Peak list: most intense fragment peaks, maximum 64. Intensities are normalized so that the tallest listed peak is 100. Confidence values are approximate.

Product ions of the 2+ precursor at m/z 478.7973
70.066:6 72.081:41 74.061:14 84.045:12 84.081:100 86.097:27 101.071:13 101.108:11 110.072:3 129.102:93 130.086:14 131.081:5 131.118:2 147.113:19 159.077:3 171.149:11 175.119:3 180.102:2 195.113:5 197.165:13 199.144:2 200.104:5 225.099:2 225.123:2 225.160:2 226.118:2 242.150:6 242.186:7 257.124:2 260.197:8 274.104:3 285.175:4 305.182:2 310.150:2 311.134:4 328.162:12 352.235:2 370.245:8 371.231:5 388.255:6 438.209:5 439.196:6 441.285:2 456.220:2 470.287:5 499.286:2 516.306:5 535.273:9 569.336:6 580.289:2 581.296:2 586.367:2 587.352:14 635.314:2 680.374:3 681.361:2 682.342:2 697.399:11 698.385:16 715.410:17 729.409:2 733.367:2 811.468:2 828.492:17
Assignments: 147.113 y(1); 260.197 y(2); 388.255 y(3); 587.352 y(5); 715.410 y(6); 828.492 y(7); 242.186 b(2); 370.245 b(3); 441.285 b(4); 569.336 b(5); 285.175 b(5)++; 697.399 b(6); 129.102 y(1)-H2O; 130.086 y(1)-NH3; 371.231 y(3)-NH3; 499.286 y(4)-NH3; 698.385 y(6)-NH3; 811.468 y(7)-NH3; 225.160 b(2)-NH3; 352.235 b(3)-H2O; 680.374 b(6)-NH3; 101.108 a(1); 470.287 prec-NH3++; 328.162 int. QAQ; 456.220 int. QAQQ; 84.045 imm(Q-NH3); 84.081 imm(K-NH3); 86.097 imm(L/I); 101.071 imm(Q)
Ranking:
#1 KLQAQQIK (99%)
Modifications: none; Molecular formula: C42H77N13O12; Monoisotopic mass: 955.5815 Da; Error: -1.5 ppm; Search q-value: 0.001; Peptide ends: one end was not made by the enzyme; Residues the ladder does not order: none

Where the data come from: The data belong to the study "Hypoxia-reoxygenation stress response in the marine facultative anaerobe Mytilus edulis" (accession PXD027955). Sample species: Mytilus edulis. Experimental condition: material: digestive gland mitochondria; extract: phosphoprotein enrichment; treatment: normoxic control. The proteins had been digested by trypsin. For these measurements the instrument was Q Exactive.